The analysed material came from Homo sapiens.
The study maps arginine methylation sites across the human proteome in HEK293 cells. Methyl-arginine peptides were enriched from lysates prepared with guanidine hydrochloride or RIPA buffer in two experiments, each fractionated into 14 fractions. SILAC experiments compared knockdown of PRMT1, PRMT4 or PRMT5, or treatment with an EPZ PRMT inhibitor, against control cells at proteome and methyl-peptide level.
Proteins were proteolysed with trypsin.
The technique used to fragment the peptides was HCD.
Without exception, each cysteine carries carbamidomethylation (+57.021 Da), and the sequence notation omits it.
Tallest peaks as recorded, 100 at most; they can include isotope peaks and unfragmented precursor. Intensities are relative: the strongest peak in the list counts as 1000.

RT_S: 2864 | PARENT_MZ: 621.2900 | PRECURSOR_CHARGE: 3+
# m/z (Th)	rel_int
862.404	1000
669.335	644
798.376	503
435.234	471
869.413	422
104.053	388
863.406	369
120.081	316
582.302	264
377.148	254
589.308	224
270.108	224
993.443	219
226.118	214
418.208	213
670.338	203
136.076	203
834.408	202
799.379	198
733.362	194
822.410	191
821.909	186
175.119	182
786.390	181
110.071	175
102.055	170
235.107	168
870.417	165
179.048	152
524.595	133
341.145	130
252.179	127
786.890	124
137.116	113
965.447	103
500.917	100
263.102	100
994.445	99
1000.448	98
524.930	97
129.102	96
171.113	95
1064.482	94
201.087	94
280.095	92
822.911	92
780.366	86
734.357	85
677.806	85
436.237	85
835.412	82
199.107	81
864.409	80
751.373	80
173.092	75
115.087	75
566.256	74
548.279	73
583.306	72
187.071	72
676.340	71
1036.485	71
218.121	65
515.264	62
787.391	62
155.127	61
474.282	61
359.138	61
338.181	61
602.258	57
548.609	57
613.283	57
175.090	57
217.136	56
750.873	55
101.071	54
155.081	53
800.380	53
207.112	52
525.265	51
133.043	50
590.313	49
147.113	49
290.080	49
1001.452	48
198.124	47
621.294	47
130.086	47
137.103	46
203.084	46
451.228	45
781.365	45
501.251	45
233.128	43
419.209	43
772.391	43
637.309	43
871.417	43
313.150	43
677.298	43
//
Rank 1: ARFVDSGEMAESFPYR
Probability correct: 99%
Elemental formula: C82H120N22O26S | Precursor mass error: +0.9 ppm | From protein: Histone acetyltransferase p300 (EP300, Q09472) | Position in protein: 1341-1356 | Order taken from the database: A1-V4
Identified fragments: 102.055 is imm. E; 104.053 is imm. M; 120.081 is imm. F; 136.076 is imm. Y; 173.092 is internal-AE-CO; 175.090 is internal-MA-CO; 175.119 is y1; 187.071 is internal-GE; 201.087 is internal-AE; 203.084 is internal-MA; 207.112 is internal-SF-CO; 218.121 is y3^2; 235.107 is internal-SF; 338.181 is y2; 418.208 is y3-NH3; 419.209 is y3-NH3 iso1; 435.234 is y3; 436.237 is y3 iso1; 474.282 is b4; 582.302 is y4; 583.306 is y4 iso1; 589.308 is b5; 590.313 is b5 iso1; 669.335 is y5; 670.338 is y5 iso1; 676.340 is b6; 733.362 is b7; 780.366 is y6-H2O; 781.365 is y6-H2O iso1; 798.376 is y6; 799.379 is y6 iso1; 800.380 is y6 iso2; 834.408 is a8; 835.412 is a8 iso1; 862.404 is b8; 863.406 is b8 iso1; 864.409 is b8 iso2; 869.413 is y7; 870.417 is y7 iso1; 871.417 is y7 iso2; 965.447 is a9; 993.443 is b9; 994.445 is b9 iso1; 1000.448 is y8; 1001.452 is y8 iso1; 1036.485 is a10; 1064.482 is b10